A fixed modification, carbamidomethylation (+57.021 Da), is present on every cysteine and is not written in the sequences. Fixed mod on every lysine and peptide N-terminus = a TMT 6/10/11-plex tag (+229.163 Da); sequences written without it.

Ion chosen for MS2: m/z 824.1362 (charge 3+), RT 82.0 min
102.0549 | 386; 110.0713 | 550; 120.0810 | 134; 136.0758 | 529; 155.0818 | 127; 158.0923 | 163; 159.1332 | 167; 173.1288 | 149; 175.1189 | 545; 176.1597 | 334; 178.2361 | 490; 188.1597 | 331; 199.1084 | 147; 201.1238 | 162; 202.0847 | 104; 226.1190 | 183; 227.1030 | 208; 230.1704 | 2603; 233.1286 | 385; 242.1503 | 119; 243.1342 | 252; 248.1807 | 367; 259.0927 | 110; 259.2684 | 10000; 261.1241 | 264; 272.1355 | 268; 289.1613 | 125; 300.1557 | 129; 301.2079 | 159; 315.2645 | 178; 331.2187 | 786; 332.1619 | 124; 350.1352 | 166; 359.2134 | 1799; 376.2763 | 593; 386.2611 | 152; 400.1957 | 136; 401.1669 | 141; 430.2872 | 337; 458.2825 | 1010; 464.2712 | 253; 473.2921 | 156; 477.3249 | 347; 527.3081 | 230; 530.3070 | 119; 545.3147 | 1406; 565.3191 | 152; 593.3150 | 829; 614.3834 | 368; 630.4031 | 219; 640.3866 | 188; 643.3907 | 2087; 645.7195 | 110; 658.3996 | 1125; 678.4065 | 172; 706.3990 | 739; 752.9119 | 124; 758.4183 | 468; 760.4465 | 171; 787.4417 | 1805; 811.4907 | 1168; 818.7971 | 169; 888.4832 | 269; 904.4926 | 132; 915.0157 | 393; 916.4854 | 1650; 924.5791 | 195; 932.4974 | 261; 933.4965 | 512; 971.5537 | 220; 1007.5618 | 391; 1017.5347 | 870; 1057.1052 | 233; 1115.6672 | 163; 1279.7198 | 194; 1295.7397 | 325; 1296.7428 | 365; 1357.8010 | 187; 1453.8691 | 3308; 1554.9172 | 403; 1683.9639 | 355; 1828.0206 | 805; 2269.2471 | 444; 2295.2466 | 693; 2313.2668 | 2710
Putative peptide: EVSLEETPGALKDILQNR
Chance of being right: 99%
Next best: none close
Elemental formula: C102[13C]8H186N26[15N]2O35
Intensity explained: 47%
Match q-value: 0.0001
Protein's organism: Bacillus subtilis
Observed mass: 2469.387 Da
Stretches of unproven order: P8-L11, L15-Q16
Labelled peaks:
175.1189,y1
289.1613,y2
530.3070,y4
643.3907,y5
758.4183,y6
1115.6672,y7
1453.8691,y11
1554.9172,y12
1683.9639,y13
359.2134,b1
458.2825,b2
545.3147,b3
658.3996,b4
787.4417,b5
916.4854,b6
1017.5347,b7
1828.0206,b13
158.0923,y1-NH3
272.1355,y2-NH3
400.1957,y3-NH3
527.3081,b3-H2O
640.3866,b4-H2O
331.2187,a1
430.2872,a2
630.4031,a4
226.1190,int(PGA)
242.1503,int(GAL)
811.4907,int(PGALKD)
102.0549,imm E
230.1704,whole tag

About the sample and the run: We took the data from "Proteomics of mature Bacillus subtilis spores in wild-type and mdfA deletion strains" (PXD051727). Origin (species): Bacillus subtilis PY79. Experimental condition: strain: PY79; material: mature spores; extract: high pH reversed-phase peptide fraction; fraction: 4. Digestion: trypsin. Instrument used: Orbitrap Fusion.